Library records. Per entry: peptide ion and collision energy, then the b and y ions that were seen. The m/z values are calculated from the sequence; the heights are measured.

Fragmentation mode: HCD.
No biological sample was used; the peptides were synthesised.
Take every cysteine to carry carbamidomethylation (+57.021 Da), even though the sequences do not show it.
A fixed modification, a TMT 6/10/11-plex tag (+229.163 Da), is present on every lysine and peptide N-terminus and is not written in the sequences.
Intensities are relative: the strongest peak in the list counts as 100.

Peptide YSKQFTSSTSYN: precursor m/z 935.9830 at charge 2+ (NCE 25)
296.1241	7	y2
383.1561	3	y3
393.2336	9	b1
484.2038	3	y4
607.3527	17	b6^2
650.8687	12	b7^2
658.2679	4	y6
694.3847	17	b8^2
744.9086	50	b9^2
759.3156	3	y7
788.4246	92	b10^2
837.5234	3	b3
869.9562	100	b11^2
965.5820	6	b4
1112.6505	5	b5
1213.6981	7	b6

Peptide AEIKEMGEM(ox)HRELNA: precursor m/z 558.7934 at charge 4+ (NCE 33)
204.0979	13	y2
370.1959	7	y6^2
430.2499	16	b2
443.7136	7	y7^2
450.7996	34	b4^2
515.3209	97	b5^2
580.8411	29	b6^2
596.3163	13	b11^3
602.3256	14	y5
609.3519	53	b7^2
639.3305	32	b12^3
673.8732	100	b8^2
677.0252	39	b13^3
715.0396	46	b14^3
739.3846	22	y6
747.3909	12	b9^2
886.4200	5	y7
1072.4840	3	y9

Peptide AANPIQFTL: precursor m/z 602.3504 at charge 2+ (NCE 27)
132.1019	4	y1
233.1496	40	y2
380.2180	14	y3
486.2874	96	b3
508.2766	10	y4
583.3401	5	b4
696.4242	100	b5
824.4828	92	b6
971.5512	26	b7

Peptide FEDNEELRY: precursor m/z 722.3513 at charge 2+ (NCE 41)
182.0812	9	y1
338.1823	8	y2
377.2386	28	b1
451.2664	48	y3
506.2812	33	b2
580.3090	13	y4
621.3082	100	b3
631.8144	3	b8^2
709.3515	5	y5
735.3511	66	b4
823.3945	48	y6
864.3937	58	b5
938.4214	12	y7
993.4363	46	b6
1067.4640	8	y8
1106.5204	12	b7

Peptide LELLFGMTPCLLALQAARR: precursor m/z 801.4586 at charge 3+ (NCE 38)
175.1190	61	y1
237.1508	1	y4^2
301.1801	2	y5^2
331.2201	4	y2
343.2543	39	b1
357.7221	4	y6^2
393.2407	7	y7^2
449.7827	6	y8^2
472.2969	67	b2
506.3247	5	y9^2
585.3809	67	b3
601.3528	7	y5
634.8665	37	y11^2
685.3903	13	y12^2
698.4650	92	b4
714.4370	10	y6
750.9105	7	y13^2
779.4213	14	y14^2
785.4741	16	y7
845.5334	38	b5
852.9554	18	y15^2
898.5581	14	y8
902.5549	100	b6
909.4975	17	y16^2
966.0395	14	y17^2
1011.6422	4	y9
1030.5608	15	y18^2
1033.5953	38	b7
1114.6284	15	b18^2
1134.6431	36	b8
1171.6729	5	y10
1268.7256	20	y11
1369.7733	4	y12
1391.7264	4	b10

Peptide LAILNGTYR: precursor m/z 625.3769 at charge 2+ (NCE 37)
175.1190	55	y1
338.1823	10	y2
343.2543	47	b1
414.2914	67	b2
439.2299	3	y3
496.2514	13	y4
527.3754	82	b3
610.2944	18	y5
640.4595	52	b4
723.3784	32	y6
754.5024	25	b5
811.5239	32	b6
836.4625	35	y7
907.4996	100	y8
912.5716	31	b7

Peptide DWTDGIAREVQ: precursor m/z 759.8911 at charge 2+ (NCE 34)
147.0764	21	y1
246.1448	4	y2
345.1971	58	b1
531.2765	17	b2
572.8011	21	b8^2
602.3256	4	y5
632.3242	8	b3
637.3223	33	b9^2
686.8566	21	b10^2
747.3511	79	b4
772.4312	100	y7
804.3726	25	b5
887.4581	8	y8
917.4566	21	b6
988.5058	21	y9
1174.5851	33	y10